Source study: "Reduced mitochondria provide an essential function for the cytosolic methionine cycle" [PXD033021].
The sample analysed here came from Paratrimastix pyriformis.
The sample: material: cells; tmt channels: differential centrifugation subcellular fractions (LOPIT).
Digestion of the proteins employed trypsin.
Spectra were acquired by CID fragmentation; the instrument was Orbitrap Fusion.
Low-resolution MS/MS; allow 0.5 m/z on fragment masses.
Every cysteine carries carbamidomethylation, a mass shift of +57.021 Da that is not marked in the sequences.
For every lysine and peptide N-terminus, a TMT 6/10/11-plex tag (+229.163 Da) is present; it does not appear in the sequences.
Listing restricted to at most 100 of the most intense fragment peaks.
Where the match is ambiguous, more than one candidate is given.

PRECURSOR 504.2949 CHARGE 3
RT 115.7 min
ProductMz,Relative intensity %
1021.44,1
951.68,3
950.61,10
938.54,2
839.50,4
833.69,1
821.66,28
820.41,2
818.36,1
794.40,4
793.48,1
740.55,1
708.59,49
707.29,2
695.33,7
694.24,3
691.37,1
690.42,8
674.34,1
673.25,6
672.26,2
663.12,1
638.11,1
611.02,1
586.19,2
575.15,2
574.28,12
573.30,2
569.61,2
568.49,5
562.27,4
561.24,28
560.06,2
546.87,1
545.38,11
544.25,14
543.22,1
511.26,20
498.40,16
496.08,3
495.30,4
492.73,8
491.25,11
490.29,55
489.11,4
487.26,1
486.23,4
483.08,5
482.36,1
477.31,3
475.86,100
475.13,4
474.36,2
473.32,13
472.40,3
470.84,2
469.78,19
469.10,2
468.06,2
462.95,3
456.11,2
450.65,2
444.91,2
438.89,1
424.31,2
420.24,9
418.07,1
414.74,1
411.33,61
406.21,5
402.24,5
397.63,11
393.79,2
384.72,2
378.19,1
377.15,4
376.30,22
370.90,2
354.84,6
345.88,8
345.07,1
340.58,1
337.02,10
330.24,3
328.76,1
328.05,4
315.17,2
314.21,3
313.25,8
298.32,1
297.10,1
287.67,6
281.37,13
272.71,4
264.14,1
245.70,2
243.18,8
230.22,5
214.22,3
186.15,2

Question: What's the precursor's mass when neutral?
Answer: 1509.863 Da, obtained as 3 × (m/z − 1.00728).

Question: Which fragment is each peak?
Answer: 376.30 (y1); 490.29 (y2); 561.24 (y3); 281.37 (y3 2+); 690.42 (y4); 708.59 (b4); 354.84 (b4 2+); 821.66 (b5); 411.33 (b5 2+); 950.61 (b6); 475.86 (b6 2+); 511.26 (b7 2+); 568.49 (b8 2+); 472.40 (y2-H2O); 473.32 (y2-NH3); 544.25 (y3-NH3); 337.02 (y4-H2O 2+); 498.40 (precursor-H2O 3+); 377.15 (y1 isotope); 491.25 (y2 isotope); 562.27 (y3 isotope); 691.37 (y4 isotope); 951.68 (b6 isotope)

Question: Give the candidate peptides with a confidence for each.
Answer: MLAYLEANK, 99%

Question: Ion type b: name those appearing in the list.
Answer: b4, b5, b6, b7 and b8.

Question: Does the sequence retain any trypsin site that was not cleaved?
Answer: The peptide contains none.

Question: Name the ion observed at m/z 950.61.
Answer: Ion b6 is the peak at m/z 950.61: the first 6 residues (MLAYLE), charge 1+.